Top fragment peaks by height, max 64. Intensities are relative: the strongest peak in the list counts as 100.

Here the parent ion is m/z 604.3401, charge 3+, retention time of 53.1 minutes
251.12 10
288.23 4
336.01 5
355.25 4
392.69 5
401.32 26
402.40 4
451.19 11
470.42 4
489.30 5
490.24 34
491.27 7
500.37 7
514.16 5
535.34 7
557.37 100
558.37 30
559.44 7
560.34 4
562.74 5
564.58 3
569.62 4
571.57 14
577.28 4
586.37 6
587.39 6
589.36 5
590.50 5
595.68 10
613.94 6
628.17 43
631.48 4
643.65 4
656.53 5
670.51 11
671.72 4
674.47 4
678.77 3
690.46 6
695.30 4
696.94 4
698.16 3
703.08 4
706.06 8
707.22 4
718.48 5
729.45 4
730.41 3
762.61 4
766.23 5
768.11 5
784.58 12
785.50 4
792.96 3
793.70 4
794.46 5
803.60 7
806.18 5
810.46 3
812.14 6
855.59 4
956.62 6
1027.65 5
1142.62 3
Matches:
#1 KILDEGQAGDNIGVLLR | very high, 99%
Modifications: none
Monoisotopic mass: 1809.9949 Da
Precursor mass error: +2.0 ppm
Explained intensity: 53%
Bond coverage: 9 of 16
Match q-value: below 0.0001
Source protein: Elongation factor Tu (tuf, U1G9Y4)
Position in protein: 267-283
Species: Cutibacterium granulosum
Precursor neutral mass: 1809.998 Da
Fragment assignments: y5 at 557.37; b12(2+) at 628.17; y5 iso1 at 558.37; y3 at 401.32; b11(2+) at 571.57; y7 at 784.58; y6 at 670.51; y4(2+) at 251.12; b14(2+) at 706.06; y4 at 500.37; y9 at 956.62; b3 at 355.25; y2 at 288.23; y3 iso1 at 402.40; b4 at 470.42; b15(2+) at 762.61; b8 at 855.59

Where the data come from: Taxon: Cutibacterium granulosum DSM 20700. Digested with trypsin. Instrument = Orbitrap Fusion Lumos; fragmentation = CID. Fragment m/z values are accurate only to about 0.5.